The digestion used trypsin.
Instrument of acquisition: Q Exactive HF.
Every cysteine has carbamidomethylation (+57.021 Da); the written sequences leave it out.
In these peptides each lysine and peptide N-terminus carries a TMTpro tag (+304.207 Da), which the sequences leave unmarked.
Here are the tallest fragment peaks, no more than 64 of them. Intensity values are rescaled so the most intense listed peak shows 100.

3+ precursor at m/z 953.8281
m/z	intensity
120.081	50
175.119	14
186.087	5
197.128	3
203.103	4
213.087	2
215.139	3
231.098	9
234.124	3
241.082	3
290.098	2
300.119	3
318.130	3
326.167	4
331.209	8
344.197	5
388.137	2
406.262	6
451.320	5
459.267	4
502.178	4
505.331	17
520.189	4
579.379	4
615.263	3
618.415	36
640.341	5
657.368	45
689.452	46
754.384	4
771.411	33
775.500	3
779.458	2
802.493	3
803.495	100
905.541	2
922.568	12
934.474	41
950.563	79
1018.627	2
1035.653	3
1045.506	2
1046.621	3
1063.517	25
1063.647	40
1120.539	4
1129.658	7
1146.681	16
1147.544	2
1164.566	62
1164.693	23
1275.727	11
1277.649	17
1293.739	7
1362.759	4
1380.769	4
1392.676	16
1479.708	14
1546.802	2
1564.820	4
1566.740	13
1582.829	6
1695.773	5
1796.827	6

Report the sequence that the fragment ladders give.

A neutral mass of 2858.462 Da follows from the precursor at m/z 953.8281 with charge 3+.

Stepping through the y ions from the C-terminus, beginning from water plus a proton (19.018):
y1 175.119: +156.101 = R
y ion 331.209: +156.090 = possibly R, or G + V (order not shown)
y ion 459.267: +128.058 = Q
y ion 657.368: +198.101 = possibly P + T (order not shown)
y ion 771.411: +114.043 = N
y ion 934.474: +163.063 = Y
y ion 1063.517: +129.043 = E
y ion 1164.566: +101.049 = T
y ion 1277.649: +113.083 = L/I
y ion 1392.676: +115.027 = D
y ion 1479.708: +87.032 = S
y ion 1566.740: +87.032 = S
y ion 1695.773: +129.033 = E
y ion 1796.827: +101.054 = T
Last y ion to whole peptide (MH+): 1062.64 = a gap that this step does not resolve

From the N-terminus, the b series, with one proton (1.007) as its origin:
b1 406.262: +405.255 = T with the terminal +304.21
b2 505.331: +99.069 = V
b3 618.415: +113.084 = L/I
b4 689.452: +71.037 = A
b5 803.495: +114.043 = N
b6 950.563: +147.068 = F
b7 1063.647: +113.084 = L/I
b8 1164.693: +101.046 = T
b9 1293.739: +129.046 = E
b10 1380.769: +87.030 = S
b12 1582.829: +202.060 = possibly A + M, or D + S (order not shown)

These singly charged ions give only part of the sequence: TVLANFLTESSDLTEYN(198.101 Da)Q(156.090 Da)R. L = Leu or Ile.

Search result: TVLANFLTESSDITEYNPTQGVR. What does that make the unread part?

198.101 = PT (calculated 198.100)
156.090 = GV (calculated 156.090)
The peptide's calculated mass is 2858.462 Da.

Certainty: 0.99
Peak assignments:
803.495	b5
950.563	b6
1164.566	y10
120.081	imm F
689.452	b4
657.368	y6
934.474	y8
1063.647	b7
618.415	b3
771.411	y7
1063.517	y9
1164.693	b8
1277.649	y11
505.331	b2
1146.681	b8-H2O
1392.676	y12
1479.708	y13
175.119	y1
1566.740	y14
922.568	a6
1275.727	b9-H2O
231.098	int TE
331.209	y3
1293.739	b9
1796.827	y16
406.262	b1
1582.829	b12
186.087	int AN
640.341	y6-NH3
1695.773	y15
754.384	y7-NH3
1362.759	b10-H2O
203.103	int TE-CO
1380.769	b10
459.267	y4
1564.820	b12-H2O
215.139	int LT
775.500	a5
197.128	int LT-H2O
1046.621	b7-NH3
300.119	int TES-H2O
1035.653	a7
318.130	int TES
290.098	int SSD
1045.506	y9-H2O
213.087	int TE-H2O
1147.544	y10-NH3